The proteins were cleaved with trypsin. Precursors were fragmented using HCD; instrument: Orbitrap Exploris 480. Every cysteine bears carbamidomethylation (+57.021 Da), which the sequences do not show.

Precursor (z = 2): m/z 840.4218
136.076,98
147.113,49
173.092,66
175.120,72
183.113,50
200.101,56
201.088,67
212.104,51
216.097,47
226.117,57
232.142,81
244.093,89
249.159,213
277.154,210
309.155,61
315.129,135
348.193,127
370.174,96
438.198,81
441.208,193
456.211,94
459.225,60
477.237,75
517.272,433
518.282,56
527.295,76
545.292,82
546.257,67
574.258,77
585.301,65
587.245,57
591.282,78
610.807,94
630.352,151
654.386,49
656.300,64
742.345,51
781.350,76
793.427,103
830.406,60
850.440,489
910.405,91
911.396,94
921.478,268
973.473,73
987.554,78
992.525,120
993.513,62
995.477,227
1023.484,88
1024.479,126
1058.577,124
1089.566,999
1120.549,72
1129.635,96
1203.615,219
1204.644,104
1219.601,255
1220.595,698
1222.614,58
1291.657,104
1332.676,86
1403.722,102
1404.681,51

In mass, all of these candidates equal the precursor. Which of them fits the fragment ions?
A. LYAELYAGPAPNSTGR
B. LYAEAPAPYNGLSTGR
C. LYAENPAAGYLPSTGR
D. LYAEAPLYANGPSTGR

C, LYAENPAAGYLPSTGR.

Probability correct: 99%
Matched peaks: 136.08 is Imm-Y, 173.09 is internal AE-CO, 175.12 is y1, 201.09 is internal AE, 212.10 is internal NP, 216.10 is internal EN-CO, 232.14 is y2, 244.09 is internal EN, 249.16 is a2, 277.15 is b2, 315.13 is internal AEN, 348.19 is b3, 459.23 is b4-H2O, 477.24 is b4, 517.27 is y5, 545.29 is y11(2+), 574.26 is b5-NH3, 591.28 is b5, 630.35 is y6, 742.35 is b7-NH3, 793.43 is y7, 830.41 is b8, 850.44 is y8, 921.48 is y9, 992.53 is y10, 1089.57 is y11, 1203.62 is y12, 1332.68 is y13